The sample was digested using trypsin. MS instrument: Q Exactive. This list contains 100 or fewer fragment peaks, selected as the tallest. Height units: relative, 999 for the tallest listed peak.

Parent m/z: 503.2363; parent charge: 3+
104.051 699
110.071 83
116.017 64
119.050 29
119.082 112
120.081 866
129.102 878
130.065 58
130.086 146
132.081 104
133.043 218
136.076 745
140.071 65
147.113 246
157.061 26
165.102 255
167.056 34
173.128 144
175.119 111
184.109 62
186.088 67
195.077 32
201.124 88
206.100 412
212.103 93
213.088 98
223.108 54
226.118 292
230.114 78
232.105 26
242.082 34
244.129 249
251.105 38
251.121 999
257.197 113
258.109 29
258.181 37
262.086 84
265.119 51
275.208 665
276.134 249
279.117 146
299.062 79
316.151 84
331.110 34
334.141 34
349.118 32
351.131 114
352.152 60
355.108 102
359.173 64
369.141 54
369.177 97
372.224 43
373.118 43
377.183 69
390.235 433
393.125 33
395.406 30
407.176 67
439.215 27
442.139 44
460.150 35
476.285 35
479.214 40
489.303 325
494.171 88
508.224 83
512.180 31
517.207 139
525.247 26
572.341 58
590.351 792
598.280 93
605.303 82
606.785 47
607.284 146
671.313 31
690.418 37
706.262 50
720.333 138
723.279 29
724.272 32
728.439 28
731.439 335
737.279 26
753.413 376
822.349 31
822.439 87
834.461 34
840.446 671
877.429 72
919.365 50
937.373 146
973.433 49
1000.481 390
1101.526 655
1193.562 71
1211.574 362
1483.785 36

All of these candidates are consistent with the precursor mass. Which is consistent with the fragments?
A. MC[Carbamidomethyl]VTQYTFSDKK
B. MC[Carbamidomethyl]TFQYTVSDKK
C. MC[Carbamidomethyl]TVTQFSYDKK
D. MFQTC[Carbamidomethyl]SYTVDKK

MFQTC[Carbamidomethyl]SYTVDKK, option D. b and y ions matched to peaks: 3 for A, 5 for B, 4 for C and 12 for D.

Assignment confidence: confident, 99%
Peak assignments:
- y1, 147.113
- y2, 275.208
- y3, 390.235
- y4, 489.303
- y5, 590.351
- y6, 753.413
- y7, 840.446
- y8, 1000.481
- y9, 1101.526
- b2, 279.117
- b3, 407.176
- b4, 508.224
- y1-18, 129.102
- y1-17, 130.086
- y2-18, 257.197
- y2-17, 258.181
- y3-18, 372.224
- y5-18, 572.341
- y7-18, 822.439
- y10-18, 1211.574
- y10-17^2, 606.785
- b6-18, 737.279
- a2, 251.121
- internal TV-28, 173.128
- internal TV, 201.124
- internal QT-18, 212.103
- internal SY-28, 223.108
- internal QT, 230.114
- internal DK, 244.129
- internal SY, 251.105
- internal TC[Carbamidomethyl], 262.086
- internal YT, 265.119
- internal FQ, 276.134
- internal TVD, 316.151
- internal TC[Carbamidomethyl]S-18, 331.110
- internal SYT-18, 334.141
- internal TC[Carbamidomethyl]S, 349.118
- internal SYT, 352.152
- internal FQT-18, 359.173
- internal FQT, 377.183
- internal YTVD, 479.214
- internal TC[Carbamidomethyl]SY, 512.180
- immonium M, 104.051
- immonium F, 120.081
- immonium C(cam), 133.043
- immonium Y, 136.076